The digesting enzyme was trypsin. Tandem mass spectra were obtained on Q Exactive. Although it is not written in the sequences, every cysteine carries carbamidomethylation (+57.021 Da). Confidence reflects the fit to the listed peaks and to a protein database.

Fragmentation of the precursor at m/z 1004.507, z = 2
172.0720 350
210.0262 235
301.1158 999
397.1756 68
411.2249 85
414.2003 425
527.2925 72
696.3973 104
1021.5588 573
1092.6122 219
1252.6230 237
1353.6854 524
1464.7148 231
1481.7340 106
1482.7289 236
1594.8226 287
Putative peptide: NGEILQTCAPEVTALYTK
Reliability: confident, 99%
Modifications: only the fixed ones | Elemental formula: C87H142N22O30S | Monoisotopic mass: 2006.9983 Da | Matched intensity: 90% | Bond coverage: 10 of 17 | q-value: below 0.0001 | Observed mass: 2006.999 Da | Residues the ladder does not order: N1-G2, P10-V12, T13-L15, Y16-K18
Peak labels: 301.1158 is b3, 1021.5588 is y9, 1353.6854 is y12, 414.2003 is b4, 172.0720 is b2, 1594.8226 is y14, 1252.6230 is y11, 1464.7148 is y13-17, 1092.6122 is y10, 1481.7340 is y13, 696.3973 is y6, 411.2249 is y3, 527.2925 is b5, 397.1756 is b4-17